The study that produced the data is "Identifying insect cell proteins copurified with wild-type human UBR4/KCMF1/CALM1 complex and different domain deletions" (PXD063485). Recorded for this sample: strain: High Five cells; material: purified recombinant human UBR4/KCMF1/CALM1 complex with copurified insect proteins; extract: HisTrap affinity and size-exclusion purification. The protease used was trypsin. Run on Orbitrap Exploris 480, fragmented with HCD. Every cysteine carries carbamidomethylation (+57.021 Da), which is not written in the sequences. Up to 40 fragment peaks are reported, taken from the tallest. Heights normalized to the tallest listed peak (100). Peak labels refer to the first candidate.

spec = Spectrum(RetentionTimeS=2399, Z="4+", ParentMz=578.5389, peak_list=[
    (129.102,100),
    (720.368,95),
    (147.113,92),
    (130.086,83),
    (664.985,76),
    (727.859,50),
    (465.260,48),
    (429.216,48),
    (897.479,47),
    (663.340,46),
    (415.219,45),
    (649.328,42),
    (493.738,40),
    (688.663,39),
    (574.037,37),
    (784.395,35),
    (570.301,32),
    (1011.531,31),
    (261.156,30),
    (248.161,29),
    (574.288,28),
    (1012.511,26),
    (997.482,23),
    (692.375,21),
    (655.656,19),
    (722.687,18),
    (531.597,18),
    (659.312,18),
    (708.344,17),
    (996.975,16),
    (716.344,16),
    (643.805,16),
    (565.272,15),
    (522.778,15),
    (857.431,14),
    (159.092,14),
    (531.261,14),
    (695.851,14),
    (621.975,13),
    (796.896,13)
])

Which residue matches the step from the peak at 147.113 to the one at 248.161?
Spacing 101.048 -> threonine (T), residue mass 101.048.

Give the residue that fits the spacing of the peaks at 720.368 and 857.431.
Subtraction gives 137.063, which matches the residue mass of histidine (H) (137.059).

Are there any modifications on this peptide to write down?
None to report.

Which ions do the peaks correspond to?
147.113 (y1 +K); 248.161 (y2 +T); 570.301 (y10++); 663.340 (y11++ +W); 727.859 (y12++ +E); 531.261 (y13+++ +H); 649.328 (b5); 720.368 (b6 +A); 857.431 (b7 +H); 429.216 (b7++); 493.738 (b8++ +E); 643.805 (b10++ +WN); 565.272 (b13+++ +HNR); 621.975 (b15+++ +VA); 996.975 (b16++ +E); 664.985 (b16+++); 688.663 (b17+++ +A); 129.102 (y1-H2O); 130.086 (y1-NH3); 692.375 (a6); 574.037 (p-H2O++++); 574.288 (p-NH3++++); 159.092 (imm(W)); 531.597 (y13+++ 13C); 997.482 (b16++ 13C)

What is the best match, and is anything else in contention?
YRLSEAHEWNHNRVAEATK
Confidence: very high
Next best: none in contention

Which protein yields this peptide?
Uncharacterized protein LOC113506337 isoform X1 (LOC113506337, A0A7E5WXF5), residues 189 to 207; it is shared, with other genes numbering 1.

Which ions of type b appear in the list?
b5, b6, b7, b8, b10, b13, b15, b16 and b17.

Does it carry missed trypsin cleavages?
No cut occurred after R2 and R13, so the count is 2.

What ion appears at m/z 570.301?
Peak m/z 570.301 -> y10++: the last 10 residues (NHNRVAEATK), charge 2+.